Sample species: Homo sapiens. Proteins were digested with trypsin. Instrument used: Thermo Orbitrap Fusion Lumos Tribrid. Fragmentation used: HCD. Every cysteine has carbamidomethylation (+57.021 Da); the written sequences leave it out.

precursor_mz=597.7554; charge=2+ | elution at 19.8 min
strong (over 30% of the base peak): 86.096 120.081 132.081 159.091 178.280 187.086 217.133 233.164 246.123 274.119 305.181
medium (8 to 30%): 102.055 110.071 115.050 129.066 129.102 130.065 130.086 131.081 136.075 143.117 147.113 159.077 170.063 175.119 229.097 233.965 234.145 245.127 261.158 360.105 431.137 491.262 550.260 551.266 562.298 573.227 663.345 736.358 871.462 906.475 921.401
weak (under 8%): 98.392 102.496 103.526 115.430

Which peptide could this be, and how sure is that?
SWDEDAWASK
Confidence: confident

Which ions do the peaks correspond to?
imm E at 102.055 | y1-H2O at 129.102 | y1-NH3 at 130.086 | y1 at 147.113 | imm W at 159.091 | y2 at 234.145 | a2 at 246.123 | b2 at 274.119 | y3 at 305.181 | internal-DED at 360.105 | y4 at 491.262 | y5 at 562.298 | y8 at 921.401

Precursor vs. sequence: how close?
m/z calculated: 597.7567. Resulting error: -2.2 ppm.

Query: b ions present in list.
b2.